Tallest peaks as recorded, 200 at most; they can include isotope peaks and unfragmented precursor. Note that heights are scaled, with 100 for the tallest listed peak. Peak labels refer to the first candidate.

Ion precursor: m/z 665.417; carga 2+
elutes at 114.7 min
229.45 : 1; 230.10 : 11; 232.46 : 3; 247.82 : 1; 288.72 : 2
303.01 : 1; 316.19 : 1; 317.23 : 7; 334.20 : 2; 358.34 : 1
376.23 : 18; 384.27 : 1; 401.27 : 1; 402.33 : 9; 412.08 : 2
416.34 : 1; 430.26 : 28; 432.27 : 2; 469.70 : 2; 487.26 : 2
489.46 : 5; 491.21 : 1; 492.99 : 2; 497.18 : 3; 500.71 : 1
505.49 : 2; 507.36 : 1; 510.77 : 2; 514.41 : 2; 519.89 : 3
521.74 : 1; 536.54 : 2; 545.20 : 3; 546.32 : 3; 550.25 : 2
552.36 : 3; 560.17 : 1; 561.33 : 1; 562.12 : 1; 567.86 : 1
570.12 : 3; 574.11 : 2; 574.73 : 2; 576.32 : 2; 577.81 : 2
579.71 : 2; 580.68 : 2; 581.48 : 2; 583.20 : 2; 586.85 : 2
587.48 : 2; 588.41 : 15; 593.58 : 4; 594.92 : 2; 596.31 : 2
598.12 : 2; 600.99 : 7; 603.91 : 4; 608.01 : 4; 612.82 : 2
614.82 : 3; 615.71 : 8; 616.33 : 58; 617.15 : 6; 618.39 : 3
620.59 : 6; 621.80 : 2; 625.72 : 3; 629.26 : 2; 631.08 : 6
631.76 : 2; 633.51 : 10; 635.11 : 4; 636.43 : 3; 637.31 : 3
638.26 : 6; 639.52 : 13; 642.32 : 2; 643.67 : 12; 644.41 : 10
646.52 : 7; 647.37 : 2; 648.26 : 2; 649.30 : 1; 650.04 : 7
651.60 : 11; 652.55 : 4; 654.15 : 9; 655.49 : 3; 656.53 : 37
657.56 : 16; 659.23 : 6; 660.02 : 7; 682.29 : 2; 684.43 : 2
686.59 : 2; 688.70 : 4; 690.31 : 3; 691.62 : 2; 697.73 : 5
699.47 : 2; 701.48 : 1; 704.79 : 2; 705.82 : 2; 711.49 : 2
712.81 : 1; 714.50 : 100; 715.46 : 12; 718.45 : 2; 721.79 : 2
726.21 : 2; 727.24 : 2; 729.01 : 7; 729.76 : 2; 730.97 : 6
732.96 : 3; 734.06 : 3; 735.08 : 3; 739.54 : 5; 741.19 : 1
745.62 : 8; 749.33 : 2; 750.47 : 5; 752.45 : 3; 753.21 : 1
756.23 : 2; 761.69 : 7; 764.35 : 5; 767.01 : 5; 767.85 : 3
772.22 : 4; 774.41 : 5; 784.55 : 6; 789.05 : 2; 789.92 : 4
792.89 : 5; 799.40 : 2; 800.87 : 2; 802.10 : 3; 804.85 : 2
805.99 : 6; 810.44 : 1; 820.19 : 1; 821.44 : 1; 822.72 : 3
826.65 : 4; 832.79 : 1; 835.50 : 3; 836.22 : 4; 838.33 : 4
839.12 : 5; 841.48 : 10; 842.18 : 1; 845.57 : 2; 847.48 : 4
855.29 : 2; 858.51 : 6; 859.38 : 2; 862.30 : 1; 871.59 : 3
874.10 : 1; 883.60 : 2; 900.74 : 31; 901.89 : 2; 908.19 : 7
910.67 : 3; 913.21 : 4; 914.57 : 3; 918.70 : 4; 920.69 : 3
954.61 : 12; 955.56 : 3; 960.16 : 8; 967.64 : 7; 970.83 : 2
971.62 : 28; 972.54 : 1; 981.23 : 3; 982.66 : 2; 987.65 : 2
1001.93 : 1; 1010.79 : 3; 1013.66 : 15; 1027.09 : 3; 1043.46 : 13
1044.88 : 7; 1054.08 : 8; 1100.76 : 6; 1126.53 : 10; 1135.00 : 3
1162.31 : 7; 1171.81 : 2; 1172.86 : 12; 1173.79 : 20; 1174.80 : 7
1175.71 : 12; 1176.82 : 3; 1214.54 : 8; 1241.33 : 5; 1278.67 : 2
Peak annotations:
376.23  y1
489.46  y2
546.32  y3
714.50  y5
900.74  y6
430.26  b2
616.33  b3
784.55  b5
841.48  b6
954.61  b7
402.33  a2
588.41  a3
656.53  prec-H2O 2+
617.15  b3 13C
715.46  y5 13C
901.89  y6 13C
955.56  b7 13C
Matches: {"[+229.1629]-VTWAPGLK[+229.1629]": "99%"}
Mods: a TMT 6/10/11-plex tag on the N-terminus and a TMT 6/10/11-plex tag on K8; Calculated mass: 1328.8222 Da; Share of listed intensity explained: 33%; Bonds covered: 5 of 7; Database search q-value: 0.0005; From protein: Integrator complex assembly factor WDR73 (WDR73, Q6P4I2); Location: 281-288; Taxon: Homo sapiens; Measured neutral mass: 1328.819 Da; Stretches of unproven order: V1-T2, A4-P5

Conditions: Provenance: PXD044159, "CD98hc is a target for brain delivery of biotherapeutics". Origin (species): Homo sapiens. Enzyme: trypsin. Note that the data were acquired on Orbitrap Fusion with CID fragmentation. The fragment scans are low resolution (about ±0.5 m/z).